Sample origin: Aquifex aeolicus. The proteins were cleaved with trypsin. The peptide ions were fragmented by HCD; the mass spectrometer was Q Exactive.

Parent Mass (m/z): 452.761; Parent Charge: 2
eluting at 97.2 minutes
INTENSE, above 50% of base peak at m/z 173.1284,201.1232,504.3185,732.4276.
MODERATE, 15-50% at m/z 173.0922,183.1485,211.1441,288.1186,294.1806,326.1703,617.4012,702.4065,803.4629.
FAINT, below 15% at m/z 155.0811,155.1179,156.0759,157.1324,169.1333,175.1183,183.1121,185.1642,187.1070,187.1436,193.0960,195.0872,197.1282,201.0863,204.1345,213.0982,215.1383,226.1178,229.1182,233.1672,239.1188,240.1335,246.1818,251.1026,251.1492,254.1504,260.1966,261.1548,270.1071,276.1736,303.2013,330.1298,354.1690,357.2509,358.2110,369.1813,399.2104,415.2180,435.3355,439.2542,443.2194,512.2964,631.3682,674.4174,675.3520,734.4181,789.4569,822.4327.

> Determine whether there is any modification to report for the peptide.
No.

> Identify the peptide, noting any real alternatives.
TADLPLFK
ID confidence: high
Lower-ranked matches: none found

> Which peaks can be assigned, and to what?
504.3185 is y(4), 732.4276 is y(6), 173.0922 is b(2), 294.1806 is y(2), 288.1186 is b(3), 803.4629 is y(7), 617.4012 is y(5), 326.1703 is DLP internal, 358.2110 is PLF internal, 439.2542 is DLPL internal, 155.0811 is b(2)-18, 270.1071 is b(3)-18

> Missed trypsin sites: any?
No missed cleavages.

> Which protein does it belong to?
Heterodisulfide reductase subunit B (aq_394, O66714), residues 167 to 174.

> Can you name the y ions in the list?
y2, y4, y5, y6 and y7.